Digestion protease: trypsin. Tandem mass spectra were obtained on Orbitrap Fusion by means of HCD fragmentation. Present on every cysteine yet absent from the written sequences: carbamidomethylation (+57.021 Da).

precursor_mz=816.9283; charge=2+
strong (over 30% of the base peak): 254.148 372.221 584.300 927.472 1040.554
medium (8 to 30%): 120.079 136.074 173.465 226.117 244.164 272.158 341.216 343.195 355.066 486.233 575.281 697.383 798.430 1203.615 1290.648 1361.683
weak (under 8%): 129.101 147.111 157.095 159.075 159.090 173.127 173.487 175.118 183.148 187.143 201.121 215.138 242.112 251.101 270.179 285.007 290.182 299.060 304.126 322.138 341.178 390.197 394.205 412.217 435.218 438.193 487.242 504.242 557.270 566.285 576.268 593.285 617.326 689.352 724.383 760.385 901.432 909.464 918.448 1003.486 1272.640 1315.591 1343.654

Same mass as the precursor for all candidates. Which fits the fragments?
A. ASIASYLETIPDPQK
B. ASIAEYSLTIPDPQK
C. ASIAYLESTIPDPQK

Pick A, ASIASYLETIPDPQK. In terms of matched b and y ions, the counts are 15 for A, 11 for B and 11 for C.

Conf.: 0.99
Peak identities: 129.101 (y1-H2O), 136.074 (Y immonium), 147.111 (y1), 159.075 (b2), 173.127 (internal SI-CO), 187.143 (internal TI-CO), 201.121 (internal SI), 215.138 (internal TI), 226.117 (internal PQ), 244.164 (a3), 251.101 (internal SY), 254.148 (b3-H2O), 272.158 (b3), 304.126 (internal ASY-H2O), 322.138 (internal ASY), 343.195 (b4), 372.221 (y3), 412.217 (b5-H2O), 435.218 (internal IASY), 438.193 (internal PDPQ), 487.242 (y4), 566.285 (y5-H2O), 575.281 (b6-H2O), 584.300 (y5), 593.285 (b6), 697.383 (y6), 798.430 (y7), 909.464 (y8-H2O), 918.448 (b9-H2O), 927.472 (y8), 1040.554 (y9), 1203.615 (y10), 1272.640 (y11-H2O), 1290.648 (y11), 1361.683 (y12)